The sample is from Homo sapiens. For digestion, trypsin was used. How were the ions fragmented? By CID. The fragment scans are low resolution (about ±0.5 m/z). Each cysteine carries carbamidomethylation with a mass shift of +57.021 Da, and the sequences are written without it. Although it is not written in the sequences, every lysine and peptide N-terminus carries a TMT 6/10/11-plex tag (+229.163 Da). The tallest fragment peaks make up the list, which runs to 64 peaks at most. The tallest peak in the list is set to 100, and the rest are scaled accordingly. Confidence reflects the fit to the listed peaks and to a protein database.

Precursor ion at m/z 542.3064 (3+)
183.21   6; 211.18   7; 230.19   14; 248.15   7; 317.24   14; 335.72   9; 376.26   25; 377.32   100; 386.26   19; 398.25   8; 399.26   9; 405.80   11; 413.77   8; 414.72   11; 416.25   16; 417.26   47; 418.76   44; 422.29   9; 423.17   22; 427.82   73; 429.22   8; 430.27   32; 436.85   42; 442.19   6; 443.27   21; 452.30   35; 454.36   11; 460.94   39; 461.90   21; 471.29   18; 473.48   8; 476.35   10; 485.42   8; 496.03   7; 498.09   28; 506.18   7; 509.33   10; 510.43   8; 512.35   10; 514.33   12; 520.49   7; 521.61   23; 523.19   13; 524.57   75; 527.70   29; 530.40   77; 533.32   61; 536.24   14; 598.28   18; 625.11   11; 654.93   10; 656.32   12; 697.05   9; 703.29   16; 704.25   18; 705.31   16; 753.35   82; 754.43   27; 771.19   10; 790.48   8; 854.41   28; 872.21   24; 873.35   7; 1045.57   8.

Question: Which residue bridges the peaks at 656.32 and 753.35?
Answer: A gap of 97.03 fits proline (P), residue mass 97.05.

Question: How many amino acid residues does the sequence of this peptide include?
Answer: Residues: 13.

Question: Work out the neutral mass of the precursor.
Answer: A neutral mass of 1623.897 Da follows from (m/z − 1.00728) × 3.

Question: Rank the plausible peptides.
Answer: MHDGTTPLILAAR, high, 99%

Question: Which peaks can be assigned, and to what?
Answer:
317.24,y3
335.72,b4++
377.32,y7++
386.26,b5++
422.29,y12+++
427.82,y8++
430.27,y4
436.85,b6++
476.35,b7-H2O++
485.42,b7++
498.09,b2
536.24,precursor-H2O+++
598.28,b9++
654.93,b10++
656.32,y6
753.35,y7
754.43,y7 13C
771.19,b5
854.41,y8
872.21,b6
873.35,b6 13C

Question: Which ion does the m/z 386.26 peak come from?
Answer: The peak at m/z 386.26 belongs to b5++, i.e. the first 5 residues (MHDGT), charge 2+.

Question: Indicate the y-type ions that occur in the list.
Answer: y3, y4, y6, y7, y8 and y12.